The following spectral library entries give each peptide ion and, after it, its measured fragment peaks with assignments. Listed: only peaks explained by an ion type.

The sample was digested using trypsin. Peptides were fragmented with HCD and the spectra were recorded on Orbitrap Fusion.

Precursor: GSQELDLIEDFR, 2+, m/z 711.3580
120.082 ... 87% = immonium F
175.121 ... 44% = y1
201.126 ... 27% = int(LD-CO)
229.120 ... 25% = int(LD)
255.112 ... 30% = b3-H2O
258.111 ... 33% = int(QE)
322.191 ... 100% = y2
342.206 ... 40% = int(LDL)
402.167 ... 32% = b4
566.264 ... 43% = y4
679.354 ... 65% = y5
792.432 ... 51% = y6
907.461 ... 100% = y7
1020.549 ... 65% = y8
Confidence in the match: 99%